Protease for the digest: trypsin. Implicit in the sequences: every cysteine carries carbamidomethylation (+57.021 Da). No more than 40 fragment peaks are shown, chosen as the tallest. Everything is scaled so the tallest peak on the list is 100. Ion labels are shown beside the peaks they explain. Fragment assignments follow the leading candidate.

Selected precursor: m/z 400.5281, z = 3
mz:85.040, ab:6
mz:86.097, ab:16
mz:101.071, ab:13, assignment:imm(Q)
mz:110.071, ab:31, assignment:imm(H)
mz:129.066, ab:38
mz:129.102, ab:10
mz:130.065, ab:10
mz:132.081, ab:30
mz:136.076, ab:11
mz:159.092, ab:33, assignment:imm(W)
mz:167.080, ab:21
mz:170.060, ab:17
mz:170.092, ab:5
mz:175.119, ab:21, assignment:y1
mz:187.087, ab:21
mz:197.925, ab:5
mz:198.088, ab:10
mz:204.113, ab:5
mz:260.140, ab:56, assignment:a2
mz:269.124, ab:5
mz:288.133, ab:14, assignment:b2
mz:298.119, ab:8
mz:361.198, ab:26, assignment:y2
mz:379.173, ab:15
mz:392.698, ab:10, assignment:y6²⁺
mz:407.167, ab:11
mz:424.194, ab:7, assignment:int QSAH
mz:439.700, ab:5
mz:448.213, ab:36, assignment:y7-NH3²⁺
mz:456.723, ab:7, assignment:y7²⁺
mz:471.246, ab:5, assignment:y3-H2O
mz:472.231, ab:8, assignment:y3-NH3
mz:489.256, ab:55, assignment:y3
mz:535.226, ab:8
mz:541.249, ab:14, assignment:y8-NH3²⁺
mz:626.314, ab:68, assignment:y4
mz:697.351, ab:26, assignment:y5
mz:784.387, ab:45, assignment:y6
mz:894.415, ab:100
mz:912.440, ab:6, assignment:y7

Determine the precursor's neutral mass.
The neutral mass is 1198.562 Da, from (m/z − 1.00728) × 3.

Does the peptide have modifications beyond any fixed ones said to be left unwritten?
Negative.

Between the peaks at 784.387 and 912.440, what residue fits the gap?
Observed difference: 128.053. Matching residue: glutamine (Q). Residue mass: 128.059.

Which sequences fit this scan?
TWQSAHQWR
Est. probability: 0.98
Competing matches: -

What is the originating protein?
Diphthine--ammonia ligase (SMACR_04330, A0A8S9A1V8), residues 671 to 679.

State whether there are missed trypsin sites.
None.

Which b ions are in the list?
b2.

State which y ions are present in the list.
y1, y2, y3, y4, y5, y6 and y7.